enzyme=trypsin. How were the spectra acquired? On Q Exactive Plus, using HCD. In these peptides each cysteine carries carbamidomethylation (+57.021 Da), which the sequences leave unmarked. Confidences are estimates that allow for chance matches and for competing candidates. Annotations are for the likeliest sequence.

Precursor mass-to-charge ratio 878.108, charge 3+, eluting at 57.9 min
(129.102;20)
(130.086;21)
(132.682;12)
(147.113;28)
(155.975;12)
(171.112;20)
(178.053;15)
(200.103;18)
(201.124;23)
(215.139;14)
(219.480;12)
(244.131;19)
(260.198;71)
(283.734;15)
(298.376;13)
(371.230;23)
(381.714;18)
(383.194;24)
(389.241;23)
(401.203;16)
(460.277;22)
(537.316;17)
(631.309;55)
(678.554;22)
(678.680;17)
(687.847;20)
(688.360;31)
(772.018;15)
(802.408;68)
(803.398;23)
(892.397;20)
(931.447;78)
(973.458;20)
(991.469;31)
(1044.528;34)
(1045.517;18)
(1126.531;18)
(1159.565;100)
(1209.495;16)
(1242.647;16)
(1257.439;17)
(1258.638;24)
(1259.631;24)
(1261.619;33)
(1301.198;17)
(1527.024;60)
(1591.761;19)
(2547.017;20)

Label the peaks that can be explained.
147.113 → y1 +K
260.198 → y2 +L
389.241 → y3 +E
460.277 → y4 +A
688.360 → y6 +NN
802.408 → y7 +N
931.447 → y8 +E
1044.528 → y9 +L
1159.565 → y10 +D
1258.638 → y11 +V
171.112 → b2 +VA
401.203 → b4 +TE
892.397 → b8
991.469 → b9 +V
1261.619 → b12 +AQA
129.102 → y1-H2O
130.086 → y1-NH3
371.230 → y3-H2O
383.194 → b4-H2O
973.458 → b9-H2O
200.103 → int. AQ
201.124 → int. TV
1259.631 → y11 M+1

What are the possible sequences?
- VATEFENTVAQALVDLENNNAELK 99%

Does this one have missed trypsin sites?
No.

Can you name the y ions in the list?
y1, y2, y3, y4, y6, y7, y8, y9, y10 and y11.

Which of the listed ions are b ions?
b2, b4, b8, b9 and b12.

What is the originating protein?
Small ribosomal subunit protein eS7 (rps7, Q54I41), residues 13 to 36.